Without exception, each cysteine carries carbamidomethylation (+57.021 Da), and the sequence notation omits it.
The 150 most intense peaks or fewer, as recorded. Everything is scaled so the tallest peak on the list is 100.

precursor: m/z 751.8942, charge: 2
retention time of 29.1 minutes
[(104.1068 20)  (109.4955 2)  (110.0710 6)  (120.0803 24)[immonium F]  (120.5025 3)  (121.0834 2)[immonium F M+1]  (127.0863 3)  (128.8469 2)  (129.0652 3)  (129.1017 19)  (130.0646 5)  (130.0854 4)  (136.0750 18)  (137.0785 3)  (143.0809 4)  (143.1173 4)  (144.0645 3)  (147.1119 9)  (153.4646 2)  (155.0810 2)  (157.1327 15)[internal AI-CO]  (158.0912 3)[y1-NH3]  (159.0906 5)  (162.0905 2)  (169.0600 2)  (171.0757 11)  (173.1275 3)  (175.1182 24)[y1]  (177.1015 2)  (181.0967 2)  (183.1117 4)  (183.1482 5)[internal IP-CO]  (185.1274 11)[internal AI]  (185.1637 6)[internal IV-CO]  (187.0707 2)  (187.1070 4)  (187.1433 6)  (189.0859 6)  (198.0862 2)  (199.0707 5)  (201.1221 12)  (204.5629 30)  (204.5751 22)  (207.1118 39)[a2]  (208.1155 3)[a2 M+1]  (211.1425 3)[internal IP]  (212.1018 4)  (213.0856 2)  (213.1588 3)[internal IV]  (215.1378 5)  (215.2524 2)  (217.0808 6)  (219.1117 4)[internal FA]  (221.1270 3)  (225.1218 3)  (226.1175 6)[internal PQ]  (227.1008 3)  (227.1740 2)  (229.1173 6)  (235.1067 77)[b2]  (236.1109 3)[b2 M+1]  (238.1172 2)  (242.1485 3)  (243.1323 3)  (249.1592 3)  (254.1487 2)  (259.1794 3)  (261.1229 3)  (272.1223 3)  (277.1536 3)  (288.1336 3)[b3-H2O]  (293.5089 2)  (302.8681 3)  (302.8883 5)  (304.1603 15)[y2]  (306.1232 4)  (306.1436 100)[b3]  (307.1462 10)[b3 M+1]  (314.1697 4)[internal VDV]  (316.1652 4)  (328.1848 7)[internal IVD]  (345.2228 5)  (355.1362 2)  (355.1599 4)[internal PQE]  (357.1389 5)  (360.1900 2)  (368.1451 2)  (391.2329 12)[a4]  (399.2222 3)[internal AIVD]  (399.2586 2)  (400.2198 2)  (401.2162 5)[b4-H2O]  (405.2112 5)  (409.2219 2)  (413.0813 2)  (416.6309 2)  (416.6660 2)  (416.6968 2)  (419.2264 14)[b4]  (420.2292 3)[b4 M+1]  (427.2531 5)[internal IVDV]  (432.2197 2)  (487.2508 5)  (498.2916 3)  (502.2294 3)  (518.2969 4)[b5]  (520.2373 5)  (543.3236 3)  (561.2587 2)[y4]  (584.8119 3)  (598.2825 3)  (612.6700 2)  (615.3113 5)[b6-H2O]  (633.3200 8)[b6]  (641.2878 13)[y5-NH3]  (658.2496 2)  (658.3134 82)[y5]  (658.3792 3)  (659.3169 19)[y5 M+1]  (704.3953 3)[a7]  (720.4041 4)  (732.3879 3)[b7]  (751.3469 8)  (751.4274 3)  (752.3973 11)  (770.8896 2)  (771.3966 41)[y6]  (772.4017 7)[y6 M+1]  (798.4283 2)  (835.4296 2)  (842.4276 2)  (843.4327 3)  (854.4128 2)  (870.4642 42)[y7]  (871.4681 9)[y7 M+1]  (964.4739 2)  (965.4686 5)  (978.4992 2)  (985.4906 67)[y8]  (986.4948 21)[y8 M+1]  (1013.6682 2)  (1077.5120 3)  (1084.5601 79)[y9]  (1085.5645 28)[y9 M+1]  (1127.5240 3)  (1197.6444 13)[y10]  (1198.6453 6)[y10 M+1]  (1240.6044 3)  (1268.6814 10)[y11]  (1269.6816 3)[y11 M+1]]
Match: SFAIVDVIPQEER
Reliability: almost certain
Precursor error: -2.5 ppm | Explained intensity: 66% | Bonds covered: 10 of 12 | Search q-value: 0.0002 | Neutral mass: 1501.774 Da | Residues the ladder does not order: S1-F2, Q10-E11

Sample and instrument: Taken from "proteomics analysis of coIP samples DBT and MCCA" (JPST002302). The sample was sourced from Mus musculus. The protease here was trypsin. Instrument = Q Exactive; fragmentation = HCD.